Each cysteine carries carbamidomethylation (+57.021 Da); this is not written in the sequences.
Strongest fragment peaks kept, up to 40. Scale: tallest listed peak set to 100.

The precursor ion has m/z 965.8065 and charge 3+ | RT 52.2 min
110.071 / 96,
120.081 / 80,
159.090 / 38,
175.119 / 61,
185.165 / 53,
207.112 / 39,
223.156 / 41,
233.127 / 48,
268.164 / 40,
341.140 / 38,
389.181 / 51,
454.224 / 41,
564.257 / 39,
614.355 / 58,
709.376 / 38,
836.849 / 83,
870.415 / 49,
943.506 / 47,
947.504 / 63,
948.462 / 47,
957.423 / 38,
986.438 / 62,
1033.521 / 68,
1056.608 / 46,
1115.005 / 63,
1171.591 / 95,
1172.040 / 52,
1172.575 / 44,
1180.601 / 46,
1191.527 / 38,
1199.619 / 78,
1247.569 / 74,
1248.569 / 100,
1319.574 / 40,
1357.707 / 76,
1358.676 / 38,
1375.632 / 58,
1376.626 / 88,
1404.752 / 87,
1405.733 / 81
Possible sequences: {"SFSDVHTIDLGTHQWDLATSEGLLPR": "very likely, 90%"}
Mods: none | Molecular formula: C128H195N35O42 | Precursor mass error: -7.7 ppm | Share of listed intensity explained: 35% | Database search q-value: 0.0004 | Species: Bos taurus | Precursor neutral mass: 2894.398 Da | Order not fixed by the main ion series: S1-V5, H6-D9, L10-G11, T12-Q14, W15-D16, A18-P25
Peak labels: 175.119: y1 +R; 943.506: y9; 1056.608: y10 +L; 1357.707: y12 +WD; 947.504: y17 2+; 1180.601: y21 2+; 1172.575: b11; 1171.591: y21-H2O 2+; 1247.569: b23-NH3 2+; 207.112: a2; 110.071: H immonium; 120.081: F immonium; 159.090: W immonium

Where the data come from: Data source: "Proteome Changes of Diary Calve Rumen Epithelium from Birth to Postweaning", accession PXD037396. Species of origin: Bos taurus. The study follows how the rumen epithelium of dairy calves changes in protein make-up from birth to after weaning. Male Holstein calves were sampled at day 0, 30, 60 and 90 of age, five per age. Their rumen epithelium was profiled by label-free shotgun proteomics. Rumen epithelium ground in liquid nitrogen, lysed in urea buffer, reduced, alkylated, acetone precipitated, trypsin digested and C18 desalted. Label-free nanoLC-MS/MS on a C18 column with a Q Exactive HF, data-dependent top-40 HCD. Experimental condition: strain: Holstein; material: rumen epithelium. The enzyme used for digestion was trypsin. Instrument and fragmentation method: Q Exactive HF, HCD.